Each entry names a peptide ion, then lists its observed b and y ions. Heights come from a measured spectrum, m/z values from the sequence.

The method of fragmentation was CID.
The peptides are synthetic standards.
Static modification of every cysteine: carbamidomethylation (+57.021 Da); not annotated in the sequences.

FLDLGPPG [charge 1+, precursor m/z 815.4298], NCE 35
> 261.160|10 [b2]
> 270.145|999 [y3]
> 327.166|310 [y4]
> 376.187|110 [b3]
> 440.250|160 [y5]
> 489.271|60 [b4]
> 546.292|110 [b5]
> 555.277|120 [y6]
> 643.345|270 [b6]
> 668.361|60 [y7]
> 740.398|110 [b7]

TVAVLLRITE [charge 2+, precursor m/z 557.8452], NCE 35
> 201.123|80 [b2]
> 249.108|190 [y2]
> 272.160|90 [b3]
> 316.192|20 [y5²⁺]
> 362.192|70 [y3]
> 371.229|150 [b4]
> 372.734|30 [y6²⁺]
> 377.253|20 [b7²⁺]
> 433.795|60 [b8²⁺]
> 457.787|80 [y8²⁺]
> 484.313|999 [b5]
> 507.321|30 [y9²⁺]
> 518.293|300 [y4]
> 597.397|120 [b6]
> 631.377|320 [y5]
> 744.461|350 [y6]
> 753.498|180 [b7]
> 843.530|90 [y7]
> 866.582|500 [b8]
> 914.567|380 [y8]
> 967.630|370 [b9]

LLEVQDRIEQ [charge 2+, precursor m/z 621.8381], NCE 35
> 227.175|230 [b2]
> 276.119|130 [y2]
> 356.218|230 [b3]
> 389.203|80 [y3]
> 394.698|130 [y6²⁺]
> 427.740|110 [b7²⁺]
> 444.233|20 [y7²⁺]
> 455.286|210 [b4]
> 484.282|50 [b8²⁺]
> 508.754|300 [y8²⁺]
> 545.304|130 [y4]
> 548.803|320 [b9²⁺]
> 565.296|220 [y9²⁺]
> 583.345|140 [b5]
> 660.331|370 [y5]
> 698.372|80 [b6]
> 788.390|589 [y6]
> 854.473|180 [b7]
> 887.458|430 [y7]
> 967.557|769 [b8]
> 1016.501|549 [y8]
> 1096.600|999 [b9]